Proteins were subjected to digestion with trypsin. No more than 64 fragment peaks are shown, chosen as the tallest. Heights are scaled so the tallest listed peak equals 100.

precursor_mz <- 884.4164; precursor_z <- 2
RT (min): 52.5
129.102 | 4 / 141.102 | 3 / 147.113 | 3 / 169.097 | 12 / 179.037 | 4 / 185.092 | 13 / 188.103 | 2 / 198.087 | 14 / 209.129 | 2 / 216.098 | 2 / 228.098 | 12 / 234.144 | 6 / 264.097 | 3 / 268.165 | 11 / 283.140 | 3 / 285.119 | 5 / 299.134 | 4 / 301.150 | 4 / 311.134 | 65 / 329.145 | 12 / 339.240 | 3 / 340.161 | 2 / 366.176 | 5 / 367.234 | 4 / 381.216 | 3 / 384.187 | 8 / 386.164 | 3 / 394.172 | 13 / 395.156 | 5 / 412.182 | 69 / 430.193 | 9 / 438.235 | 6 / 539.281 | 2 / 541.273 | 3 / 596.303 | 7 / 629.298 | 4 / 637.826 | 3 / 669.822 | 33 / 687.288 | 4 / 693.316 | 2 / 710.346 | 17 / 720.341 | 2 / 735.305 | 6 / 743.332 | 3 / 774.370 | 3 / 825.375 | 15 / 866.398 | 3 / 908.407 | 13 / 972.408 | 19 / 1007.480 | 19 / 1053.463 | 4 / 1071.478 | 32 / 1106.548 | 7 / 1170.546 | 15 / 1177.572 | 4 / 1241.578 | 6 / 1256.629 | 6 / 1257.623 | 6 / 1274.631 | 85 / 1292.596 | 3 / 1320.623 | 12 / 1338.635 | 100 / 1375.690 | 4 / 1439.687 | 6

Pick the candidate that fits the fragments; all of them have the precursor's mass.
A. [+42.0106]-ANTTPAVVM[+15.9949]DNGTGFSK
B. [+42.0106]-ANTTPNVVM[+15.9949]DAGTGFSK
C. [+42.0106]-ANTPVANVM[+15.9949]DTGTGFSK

A ([+42.0106]-ANTTPAVVM[+15.9949]DNGTGFSK).

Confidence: very strong
Ions assigned: y(13) 1338.635; y(13)-CH4SO 1274.631; b(4)-H2O 412.182; b(3)-H2O 311.134; y(13)^2 669.822; y(10) 1071.478; y(10)-CH4SO 1007.480; y(9) 972.408; y(7) 710.346; y(11) 1170.546; y(8) 825.375; NT-H2O internal 198.087; y(9)-CH4SO 908.407; b(2) 228.098; b(3) 329.145; PA internal 169.097; y(13)-H2O 1320.623; PAV internal 268.165; b(4) 430.193; y(11)-CH4SO 1106.548; y(6) 596.303; y(2) 234.144; y(12) 1241.578; y(14) 1439.687; y(4) 438.235; PAVV internal 367.234; y(1)-H2O 129.102; a(3) 301.150; y(14)-CH4SO 1375.690; y(10)-H2O 1053.463; PAVVM[+15.9949]D internal 629.298; PA-CO internal 141.102; y(1) 147.113; y(13)-CH4SO^2 637.826; y(3) 381.216; y(5) 539.281; NT internal 216.098; y(7)-NH3 693.316; y(14)^2 720.341; NT-CO internal 188.103